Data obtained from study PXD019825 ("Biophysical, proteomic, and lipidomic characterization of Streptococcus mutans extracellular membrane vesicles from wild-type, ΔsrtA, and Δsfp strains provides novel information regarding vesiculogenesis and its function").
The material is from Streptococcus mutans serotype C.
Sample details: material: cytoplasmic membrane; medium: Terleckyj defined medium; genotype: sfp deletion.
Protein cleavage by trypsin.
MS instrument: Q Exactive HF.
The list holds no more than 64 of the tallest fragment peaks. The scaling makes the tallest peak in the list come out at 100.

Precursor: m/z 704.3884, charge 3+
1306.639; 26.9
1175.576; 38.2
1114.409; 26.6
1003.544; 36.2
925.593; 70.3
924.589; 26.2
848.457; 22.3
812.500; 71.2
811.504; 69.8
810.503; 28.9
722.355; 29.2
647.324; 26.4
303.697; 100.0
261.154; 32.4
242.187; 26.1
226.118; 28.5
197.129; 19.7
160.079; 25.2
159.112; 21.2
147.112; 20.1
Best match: LKLITVHMGN[Deamidated]GVSLTAVDGGK
Estimated confidence: 85%
Other candidates: anything else, probability 15%
Modified residues: deamidation on N10
Calculated monoisotopic mass: 2110.1456 Da
Precursor mass error: -1.1 ppm
Intensity explained: 32%
Bond coverage: 8 of 20
Taxon: Streptococcus mutans
Neutral mass: 2110.143 Da
Annotated peaks: 1175.576 = y13+, 1003.544 = y11+, 261.154 = y3+, 722.355 = y15++, 1306.639 = y14+, 647.324 = y7+, 242.187 = b2+, 147.112 = y1+